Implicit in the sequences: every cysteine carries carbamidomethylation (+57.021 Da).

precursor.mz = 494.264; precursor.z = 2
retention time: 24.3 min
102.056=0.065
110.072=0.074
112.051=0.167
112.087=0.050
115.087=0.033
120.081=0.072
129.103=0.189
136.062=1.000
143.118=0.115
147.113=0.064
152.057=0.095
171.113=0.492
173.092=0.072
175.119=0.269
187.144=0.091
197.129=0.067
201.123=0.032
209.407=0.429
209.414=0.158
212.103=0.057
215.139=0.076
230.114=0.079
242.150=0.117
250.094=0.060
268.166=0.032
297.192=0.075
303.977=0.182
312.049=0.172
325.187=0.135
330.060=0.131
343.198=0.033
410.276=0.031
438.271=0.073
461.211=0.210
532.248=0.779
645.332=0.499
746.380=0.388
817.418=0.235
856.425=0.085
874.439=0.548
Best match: LGATLANGDR [confident, 99%]
Formula: C40H70N14O15; Calculated monoisotopic mass: 986.5145 Da; From protein: PEX5-related protein (Pex5l, Q8C437); Residues: 455-464; Organism: Mus musculus; Precursor neutral mass: 986.513 Da; Order not fixed by the main ion series: N7-D9
Annotation:
175.119,y1
461.211,y4
532.248,y5
645.332,y6
746.380,y7
817.418,y8
874.439,y9
171.113,b2
242.150,b3
343.198,b4
856.425,y9-H2O
325.187,b4-H2O
438.271,b5-H2O
143.118,a2
173.092,int AT
187.144,int TL-CO
197.129,int TL-H2O
212.103,int GAT-H2O
215.139,int TL
230.114,int GAT
112.087,immonium R-NH3

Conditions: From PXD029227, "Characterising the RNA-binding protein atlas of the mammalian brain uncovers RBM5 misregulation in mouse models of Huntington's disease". Species sampled: Mus musculus. Experimental condition: material: brain hemisphere dissociated cells; genotype: wild type (R6/2 littermate); treatment: UV cross-linked (254 nm); extract: oligo(dT) pull-down of RNA-bound peptides; method: Q Exactive HF, C18 nanoLC, DDA. Digest: trypsin. Which fragmentation method? HCD.